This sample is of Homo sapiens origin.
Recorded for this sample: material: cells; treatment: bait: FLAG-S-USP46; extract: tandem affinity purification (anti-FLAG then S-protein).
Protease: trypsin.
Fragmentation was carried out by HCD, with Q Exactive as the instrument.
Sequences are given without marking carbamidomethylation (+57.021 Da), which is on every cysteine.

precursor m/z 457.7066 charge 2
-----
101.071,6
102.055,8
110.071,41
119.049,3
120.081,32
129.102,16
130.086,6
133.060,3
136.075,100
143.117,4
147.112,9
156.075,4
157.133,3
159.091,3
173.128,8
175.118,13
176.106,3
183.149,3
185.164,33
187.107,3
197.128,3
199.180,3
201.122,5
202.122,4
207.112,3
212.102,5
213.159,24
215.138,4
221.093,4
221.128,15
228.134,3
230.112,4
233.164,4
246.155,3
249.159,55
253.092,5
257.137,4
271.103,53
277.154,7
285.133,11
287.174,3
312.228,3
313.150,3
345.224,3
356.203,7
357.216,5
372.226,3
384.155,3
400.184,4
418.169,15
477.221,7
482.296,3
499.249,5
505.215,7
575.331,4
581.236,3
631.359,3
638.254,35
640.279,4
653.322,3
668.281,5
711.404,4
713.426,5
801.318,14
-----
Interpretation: LYGYFHD (prob. 0.98)
Modifications: none
Formula: C45H55N9O12
Monoisotopic mass: 913.3970 Da
Specificity: one end was not made by the enzyme
Explained peaks: y(2) (271.103), y(3) (418.169), y(4) (581.236), y(5) (638.254), y(6) (801.318), b(2) (277.154), y(2)-H2O (253.092), a(2) (249.159), internal YG (221.093), internal FH-CO (257.137), internal FH (285.133), internal YGY (384.155), internal GYFH (505.215), imm H (110.071), imm F (120.081), imm Y (136.075)